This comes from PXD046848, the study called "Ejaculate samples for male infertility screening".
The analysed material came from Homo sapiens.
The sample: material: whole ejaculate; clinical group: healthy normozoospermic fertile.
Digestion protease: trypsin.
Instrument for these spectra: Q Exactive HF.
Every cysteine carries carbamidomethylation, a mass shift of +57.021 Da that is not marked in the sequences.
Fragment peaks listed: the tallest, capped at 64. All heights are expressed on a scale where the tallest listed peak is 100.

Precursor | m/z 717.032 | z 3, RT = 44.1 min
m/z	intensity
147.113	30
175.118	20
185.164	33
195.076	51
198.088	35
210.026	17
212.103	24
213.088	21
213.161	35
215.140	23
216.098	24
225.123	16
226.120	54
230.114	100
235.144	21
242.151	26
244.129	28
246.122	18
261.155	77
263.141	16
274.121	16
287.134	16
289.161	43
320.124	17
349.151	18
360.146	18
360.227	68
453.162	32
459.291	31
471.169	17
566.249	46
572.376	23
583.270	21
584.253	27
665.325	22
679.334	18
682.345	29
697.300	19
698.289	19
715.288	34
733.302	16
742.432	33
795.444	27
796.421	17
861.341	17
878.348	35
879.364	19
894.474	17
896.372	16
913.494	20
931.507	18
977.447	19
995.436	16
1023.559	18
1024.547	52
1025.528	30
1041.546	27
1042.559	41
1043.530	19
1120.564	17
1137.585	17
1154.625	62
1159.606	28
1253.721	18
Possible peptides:
- TQGGSQSSYVLQT(-18.01)EELVVNK 35%
- TQGGSQSSYVLQTE(-18.01)ELVVNK 25%
- TQGGSQSSYVLQTEE(-18.01)LVVNK 25%
Source protein: Semenogelin-2 (SEMG2, Q02383)
Protein's organism: Homo sapiens
Observed mass: 2148.074 Da
Fragment ions for the first candidate: 230.114 b2, 261.155 y2, 360.227 y3, 1154.625 y10, 1024.547 y9-NH3, 198.088 internal SQ-H2O, 213.161 internal VL, 878.348 b9-H2O, 715.288 b8-H2O, 185.164 internal VL-CO, 459.291 y4, 147.113 y1, 244.129 y2-NH3, 1041.546 y9, 242.151 internal LQ, 212.103 b2-H2O, 216.098 internal SQ, 572.376 y5, 235.144 internal YV-CO, 213.088 b2-NH3, 913.494 y8, 879.364 b9-NH3, 977.447 b10-H2O, 1023.559 y9-H2O, 1253.721 y11, 894.474 y16-H2O 2+, 287.134 b3, 896.372 b9, 263.141 internal YV, 995.436 b10, 733.302 b8